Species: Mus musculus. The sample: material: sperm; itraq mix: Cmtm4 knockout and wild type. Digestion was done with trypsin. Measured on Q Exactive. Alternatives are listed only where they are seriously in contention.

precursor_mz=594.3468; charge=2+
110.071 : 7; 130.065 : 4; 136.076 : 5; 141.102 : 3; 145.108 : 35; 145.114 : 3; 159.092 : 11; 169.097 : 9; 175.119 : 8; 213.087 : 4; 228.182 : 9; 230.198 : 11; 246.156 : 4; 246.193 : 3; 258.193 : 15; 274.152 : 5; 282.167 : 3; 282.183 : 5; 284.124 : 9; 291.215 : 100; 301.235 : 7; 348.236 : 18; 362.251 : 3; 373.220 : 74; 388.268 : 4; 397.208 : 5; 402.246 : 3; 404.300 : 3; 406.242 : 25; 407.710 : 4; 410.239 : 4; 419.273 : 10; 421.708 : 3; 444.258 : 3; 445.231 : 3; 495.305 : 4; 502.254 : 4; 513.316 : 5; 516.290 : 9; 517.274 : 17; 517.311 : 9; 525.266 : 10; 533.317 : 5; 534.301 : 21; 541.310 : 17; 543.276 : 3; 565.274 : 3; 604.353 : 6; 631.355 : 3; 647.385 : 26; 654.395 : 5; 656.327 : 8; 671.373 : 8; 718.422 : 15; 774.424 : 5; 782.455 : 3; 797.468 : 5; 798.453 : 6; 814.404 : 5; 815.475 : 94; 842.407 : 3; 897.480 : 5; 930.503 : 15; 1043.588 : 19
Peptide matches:
#1 (itraq4)-LDPALQDK(itraq4) - 99%
Mods: an iTRAQ 4-plex tag on the N-terminus and an iTRAQ 4-plex tag on K8
Elemental formula: C47[13C]6H90N12[15N]2O16
Precursor error: -0.9 ppm
Intensity explained: 72%
Organism: Mus musculus
Measured neutral mass: 1186.679 Da
Identified fragments:
291.22: y1
406.24: y2
534.30: y3
647.39: y4
718.42: y5
815.48: y6
930.50: y7
258.19: b1
373.22: b2
541.31: b4
654.40: b5
782.46: b6
897.48: b7
516.29: y3-H2O
517.27: y3-NH3
797.47: y6-H2O
798.45: y6-NH3
230.20: a1
513.32: a4
141.10: PA-CO internal
169.10: PA internal
213.09: DP internal
282.18: PAL internal
284.12: DPA internal
397.21: DPAL internal
410.24: PALQ internal
525.27: PALQD internal
145.11: whole tag